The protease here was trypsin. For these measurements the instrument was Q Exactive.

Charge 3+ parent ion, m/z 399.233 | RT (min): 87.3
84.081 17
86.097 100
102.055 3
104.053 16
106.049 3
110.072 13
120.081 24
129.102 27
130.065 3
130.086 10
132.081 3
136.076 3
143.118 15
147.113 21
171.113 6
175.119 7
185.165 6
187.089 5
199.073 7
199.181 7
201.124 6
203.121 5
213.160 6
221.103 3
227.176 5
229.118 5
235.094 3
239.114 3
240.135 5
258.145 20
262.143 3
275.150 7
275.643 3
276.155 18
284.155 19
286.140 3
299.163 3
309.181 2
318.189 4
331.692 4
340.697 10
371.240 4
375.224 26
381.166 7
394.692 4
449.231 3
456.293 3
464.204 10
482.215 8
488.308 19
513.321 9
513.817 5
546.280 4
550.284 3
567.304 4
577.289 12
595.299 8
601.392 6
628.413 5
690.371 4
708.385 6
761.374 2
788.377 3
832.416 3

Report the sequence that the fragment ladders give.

The precursor appears at m/z 399.233 with charge 3+; its neutral mass is 1194.677 Da.

y-ion series, C-terminus onward, starting at 19.018 (water plus a proton):
y1 147.113: +128.095 = K
y2 276.155: +129.042 = E
y3 375.224: +99.069 = V
y4 488.308: +113.084 = L/I
y5 601.392: +113.084 = L/I
Interval from the last y ion to the full peptide (MH+): 594.29 = residues not identified by this step

b series, N-terminal end first, starting from the mass of a proton (1.007):
b? 381.166: +380.159 = residues not identified by this step
b? 482.215: +101.049 = T
b? 595.299: +113.084 = L/I
b? 708.385: +113.086 = L/I

Sequence with mass gaps: {380.159}TLLLVEK. Leu and Ile weigh the same, so both are written L.

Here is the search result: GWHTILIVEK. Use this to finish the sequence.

GWH accounts for the 380.159 gap (calc. 380.160).
Whole peptide: calculated 1194.676 Da, measured 1194.677.

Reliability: 0.99
Fragment assignments:
y1 147.113
y2 276.155
y3 375.224
y4 488.308
y5 601.392
b3 381.166
b4 482.215
b5 595.299
b6 708.385
y1-18 129.102
y1-17 130.086
y2-18 258.145
b4-18 464.204
b5-18 577.289
b6-18 690.371
a5 567.304
int IV-28 185.165
int IL-28 199.181
int VE-28 201.124
int IV 213.160
int HT-18 221.103
int IL 227.176
int VE 229.118
int HT 239.114
immonium K-17 84.081
immonium L/I 86.097
immonium E 102.055
immonium H 110.072